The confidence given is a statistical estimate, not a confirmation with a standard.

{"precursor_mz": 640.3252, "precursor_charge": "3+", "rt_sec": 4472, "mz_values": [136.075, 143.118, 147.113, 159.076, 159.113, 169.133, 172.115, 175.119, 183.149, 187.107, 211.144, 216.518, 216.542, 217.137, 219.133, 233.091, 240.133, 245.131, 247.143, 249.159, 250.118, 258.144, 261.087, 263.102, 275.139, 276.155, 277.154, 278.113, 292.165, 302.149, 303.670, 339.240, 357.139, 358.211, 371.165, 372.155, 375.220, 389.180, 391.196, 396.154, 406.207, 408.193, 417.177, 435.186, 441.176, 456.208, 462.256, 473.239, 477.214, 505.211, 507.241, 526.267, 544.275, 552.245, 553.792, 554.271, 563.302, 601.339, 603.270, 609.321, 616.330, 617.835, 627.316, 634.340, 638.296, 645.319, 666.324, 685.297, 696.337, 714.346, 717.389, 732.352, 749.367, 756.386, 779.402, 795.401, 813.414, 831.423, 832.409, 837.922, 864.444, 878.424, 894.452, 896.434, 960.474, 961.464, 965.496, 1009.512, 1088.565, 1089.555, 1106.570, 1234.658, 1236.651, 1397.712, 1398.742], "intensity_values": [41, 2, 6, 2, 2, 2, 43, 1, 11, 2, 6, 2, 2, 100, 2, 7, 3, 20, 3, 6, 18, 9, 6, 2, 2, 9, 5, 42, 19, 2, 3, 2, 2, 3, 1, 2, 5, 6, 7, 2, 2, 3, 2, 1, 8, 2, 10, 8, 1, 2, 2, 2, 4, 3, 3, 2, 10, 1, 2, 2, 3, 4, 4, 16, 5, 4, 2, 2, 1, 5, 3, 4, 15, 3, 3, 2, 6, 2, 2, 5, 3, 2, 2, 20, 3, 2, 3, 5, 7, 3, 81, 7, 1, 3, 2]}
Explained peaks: {"136.08": "immonium Y", "147.11": "y1", "159.11": "int SV-CO", "183.15": "int PI-CO", "187.11": "int SV", "211.14": "int PI", "217.14": "a2", "245.13": "b2", "249.16": "int LY-CO", "250.12": "int YN-CO", "258.14": "y2-H2O", "263.10": "int FD", "276.16": "y2", "277.15": "int LY", "278.11": "int YN", "292.17": "int YK", "339.24": "int KPI", "358.21": "int PIF", "375.22": "y3", "391.20": "int LYN", "406.21": "int NYK", "408.19": "b3", "435.19": "int FDAT", "441.18": "int YNY", "462.26": "y4", "473.24": "int PIFD", "505.21": "b4-NH3", "544.28": "int PIFDA", "553.79": "y10^2", "563.30": "y5", "609.32": "y11-NH3^2", "616.33": "y6-H2O", "617.84": "y11^2", "634.34": "y6", "645.32": "int PIFDAT", "685.30": "b5", "749.37": "y7", "756.39": "y13^2", "813.41": "b14-H2O^2", "837.92": "y14^2", "878.42": "y8-H2O", "894.45": "y15^2", "896.43": "y8", "1009.51": "y9", "1088.57": "y10-H2O", "1089.56": "y10-NH3", "1106.57": "y10", "1234.66": "y11", "1397.71": "y12"}
Putative peptide: MLYNYKPIFDATSVEK
ID confidence: 99%
Formula: C89H135N19O26S | Precursor mass error: -0.5 ppm | Bonds covered: 15 of 15 | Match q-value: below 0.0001 | Protein match: Glutamyl-tRNA(Gln) amidotransferase subunit A (gatA, Q8DSG5) | Taxon: Streptococcus mutans | Stretches of unproven order: none

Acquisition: Material from Streptococcus mutans serotype C was analysed. Experimental condition: material: cytoplasmic membrane; medium: Terleckyj defined medium; genotype: wild type. Proteins were cut into peptides with trypsin. Acquisition instrument: Q Exactive HF.